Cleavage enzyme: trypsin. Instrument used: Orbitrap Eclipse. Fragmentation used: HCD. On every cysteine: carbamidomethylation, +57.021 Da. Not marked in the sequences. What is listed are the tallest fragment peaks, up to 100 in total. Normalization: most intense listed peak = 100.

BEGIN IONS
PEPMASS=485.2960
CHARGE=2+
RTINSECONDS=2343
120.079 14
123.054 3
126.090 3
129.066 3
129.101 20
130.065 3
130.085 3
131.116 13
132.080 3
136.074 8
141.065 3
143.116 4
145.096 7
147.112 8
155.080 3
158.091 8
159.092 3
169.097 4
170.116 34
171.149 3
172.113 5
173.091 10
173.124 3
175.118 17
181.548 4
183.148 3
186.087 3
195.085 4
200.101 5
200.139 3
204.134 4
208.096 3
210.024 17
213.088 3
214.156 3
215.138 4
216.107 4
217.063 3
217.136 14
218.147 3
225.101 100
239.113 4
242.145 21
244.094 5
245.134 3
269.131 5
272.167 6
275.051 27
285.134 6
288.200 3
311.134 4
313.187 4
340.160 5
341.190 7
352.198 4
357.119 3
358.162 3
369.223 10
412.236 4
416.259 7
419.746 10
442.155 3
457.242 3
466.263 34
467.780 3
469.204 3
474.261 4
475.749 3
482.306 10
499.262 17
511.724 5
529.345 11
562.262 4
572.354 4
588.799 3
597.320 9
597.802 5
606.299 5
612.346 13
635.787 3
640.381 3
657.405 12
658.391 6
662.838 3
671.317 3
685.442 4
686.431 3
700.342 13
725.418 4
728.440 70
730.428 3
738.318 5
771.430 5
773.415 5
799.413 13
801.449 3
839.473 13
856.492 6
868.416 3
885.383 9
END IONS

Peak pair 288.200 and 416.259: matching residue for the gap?
That is a gap of 128.059, so it matches glutamine (Q) (residue mass 128.059).

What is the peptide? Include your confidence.
LQAQIQIR
Confidence: confident

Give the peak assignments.
158.09 -> y1-NH3, 175.12 -> y1, 214.16 -> a2, 288.20 -> y2, 313.19 -> b3, 416.26 -> y3, 529.35 -> y4, 640.38 -> y5-NH3, 657.41 -> y5, 728.44 -> y6, 839.47 -> y7-NH3, 856.49 -> y7

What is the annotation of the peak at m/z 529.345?
The annotation at m/z 529.345 is y4, which stands for the last 4 residues (IQIR), charge 1+.